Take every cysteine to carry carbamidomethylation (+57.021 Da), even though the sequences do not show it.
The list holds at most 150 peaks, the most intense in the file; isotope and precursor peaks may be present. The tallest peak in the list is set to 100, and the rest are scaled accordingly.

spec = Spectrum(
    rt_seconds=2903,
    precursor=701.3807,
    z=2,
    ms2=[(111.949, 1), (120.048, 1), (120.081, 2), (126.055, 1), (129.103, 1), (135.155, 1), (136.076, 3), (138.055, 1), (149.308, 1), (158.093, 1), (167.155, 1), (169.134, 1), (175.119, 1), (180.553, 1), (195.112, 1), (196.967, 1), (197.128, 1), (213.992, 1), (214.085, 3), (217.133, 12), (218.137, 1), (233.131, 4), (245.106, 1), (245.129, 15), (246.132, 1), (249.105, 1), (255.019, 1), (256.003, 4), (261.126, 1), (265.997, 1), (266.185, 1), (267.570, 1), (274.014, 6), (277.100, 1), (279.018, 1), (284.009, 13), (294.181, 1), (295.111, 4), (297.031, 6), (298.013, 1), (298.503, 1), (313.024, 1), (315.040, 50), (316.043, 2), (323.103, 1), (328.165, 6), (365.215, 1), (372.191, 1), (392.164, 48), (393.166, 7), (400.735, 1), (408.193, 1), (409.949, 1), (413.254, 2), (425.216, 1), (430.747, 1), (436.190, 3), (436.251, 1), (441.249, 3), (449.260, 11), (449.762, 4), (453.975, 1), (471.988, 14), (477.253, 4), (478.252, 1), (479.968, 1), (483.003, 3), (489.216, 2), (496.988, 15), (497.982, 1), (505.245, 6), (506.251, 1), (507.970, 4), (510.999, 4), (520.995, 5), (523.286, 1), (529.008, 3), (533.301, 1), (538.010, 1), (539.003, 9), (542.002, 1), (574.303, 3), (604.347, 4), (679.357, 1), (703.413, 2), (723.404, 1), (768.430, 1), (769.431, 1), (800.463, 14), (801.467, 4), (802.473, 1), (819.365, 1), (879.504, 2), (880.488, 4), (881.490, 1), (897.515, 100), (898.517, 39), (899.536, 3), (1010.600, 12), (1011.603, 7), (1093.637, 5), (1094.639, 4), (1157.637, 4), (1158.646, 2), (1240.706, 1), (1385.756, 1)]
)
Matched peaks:
ion	m/z
Imm-F	120.081
y1-NH3	158.093
int(PV-CO)	169.134
y1	175.119
int(PP)	195.112
int(PV)	197.128
a2	217.133
a2 isotope	218.137
int(M(+15.99)L-CO)	233.131
b2	245.129
b2 isotope	246.132
int(M(+15.99)L)	261.126
int(PPV)	294.181
int(FM(+15.99))	295.111
b3-CH4SO	328.165
int(PPVA)	365.215
b3	392.164
b3 isotope	393.166
y8^2	400.735
int(FM(+15.99)L)	408.193
b4-CH4SO	441.249
y9^2	449.260
y9^2 isotope	449.762
a4	477.253
a4 isotope	478.252
b4	505.245
b4 isotope	506.251
int(PPVAAS)	523.286
y5	533.301
y6	604.347
y7	703.413
y8	800.463
y8 isotope	801.467
y8 2nd isotope	802.473
y9-H2O	879.504
y9-NH3	880.488
y9-NH3 isotope	881.490
y9	897.515
y9 isotope	898.517
y10	1010.600
y10 isotope	1011.603
y11-CH4SO	1093.637
y11-CH4SO isotope	1094.639
y11	1157.637
y11 isotope	1158.646
y12-CH4SO	1240.706
Peptide: PFM(+15.99)LPPVAASSLR
Match confidence: confident
Elemental formula: C64H104N16O17S
Calculated mass: 1400.7486 Da
Explained intensity: 65%
Cleavages seen: 8 of 12
Residues the ladder does not order: P1-F2, A9-L12

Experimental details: organism=Homo sapiens. The protein sample was treated with trypsin for digestion. Ion dissociation was performed by HCD.